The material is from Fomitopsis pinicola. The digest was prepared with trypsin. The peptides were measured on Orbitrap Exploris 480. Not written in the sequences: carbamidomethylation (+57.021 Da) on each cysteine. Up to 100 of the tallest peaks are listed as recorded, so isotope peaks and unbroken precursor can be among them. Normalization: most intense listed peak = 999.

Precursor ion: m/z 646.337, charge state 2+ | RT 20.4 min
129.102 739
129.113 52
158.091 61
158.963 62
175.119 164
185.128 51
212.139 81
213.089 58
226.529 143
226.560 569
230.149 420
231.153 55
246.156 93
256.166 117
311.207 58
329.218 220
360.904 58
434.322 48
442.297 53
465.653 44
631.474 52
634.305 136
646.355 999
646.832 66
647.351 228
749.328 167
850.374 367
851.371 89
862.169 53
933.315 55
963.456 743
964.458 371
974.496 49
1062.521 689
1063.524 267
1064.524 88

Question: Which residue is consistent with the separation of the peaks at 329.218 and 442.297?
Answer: The match is leucine or isoleucine (L/I): gap 113.079, residue mass 113.084.

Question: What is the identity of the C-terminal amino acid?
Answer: It is arginine (R).

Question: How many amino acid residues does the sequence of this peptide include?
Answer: A total of 11 residues.

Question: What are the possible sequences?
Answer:
#1 TKVLTDQMEAR: very strong, 99%

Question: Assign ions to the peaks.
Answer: imm. R (129.113), y1-NH3 (158.091), y1 (175.119), b2-H2O (212.139), b2 (230.149), b2 isotope (231.153), y2 (246.156), b3-H2O (311.207), b3 (329.218), b4 (442.297), y5 (634.305), y6 (749.328), y7 (850.374), y7 isotope (851.371), y8 (963.456), y8 isotope (964.458), y9 (1062.521), y9 isotope (1063.524), y9 2nd isotope (1064.524)

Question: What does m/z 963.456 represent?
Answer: The m/z 963.456 peak is y8, meaning the last 8 residues (LTDQMEAR), charge 1+.